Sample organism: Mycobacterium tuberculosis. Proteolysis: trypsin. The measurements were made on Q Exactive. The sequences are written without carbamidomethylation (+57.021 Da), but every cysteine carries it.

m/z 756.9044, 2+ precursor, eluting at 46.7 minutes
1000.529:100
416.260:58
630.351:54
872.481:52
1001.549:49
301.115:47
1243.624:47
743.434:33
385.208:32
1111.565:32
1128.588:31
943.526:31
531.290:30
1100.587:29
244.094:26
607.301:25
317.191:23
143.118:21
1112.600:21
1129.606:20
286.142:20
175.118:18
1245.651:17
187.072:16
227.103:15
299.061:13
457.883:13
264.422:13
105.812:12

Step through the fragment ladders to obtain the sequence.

The precursor m/z of 756.9044 at charge 2+ translates to a neutral mass of 1511.794 Da.

Reading from the C-terminal end, the y series starts at water plus a proton (19.018):
y1 175.118: +156.100 = R
y3 317.191: +142.073 = a mass that would fit A + A
y4 416.260: +99.069 = V
y5 531.290: +115.030 = D
y6 630.351: +99.061 = V
y7 743.434: +113.083 = L/I
y8 872.481: +129.047 = E
y9 943.526: +71.045 = A
y10 1000.529: +57.003 = G
y11 1128.588: +128.059 = Q
y12 1243.624: +115.036 = D
Spacing between the final y ion and MH+: 269.18 = perhaps L/I + R (order unknown)

From these steps alone: <gap 269.18>DQGAELVDV<gap 142.073>R. I and L are not distinguished.

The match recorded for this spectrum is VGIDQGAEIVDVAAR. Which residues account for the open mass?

VGI weighs 269.174, for the gap of 269.18.
AA weighs 142.074, for the gap of 142.073.
Peptide mass: 1511.794 Da (calculated).

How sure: 99%
Peaks accounted for:
y10	1000.53
y4	416.26
y6	630.35
y8	872.48
internal DQG	301.12
y12	1243.62
y7	743.43
b4	385.21
y11-NH3	1111.57
y11	1128.59
y9	943.53
y5	531.29
internal DQ	244.09
y3	317.19
y1	175.12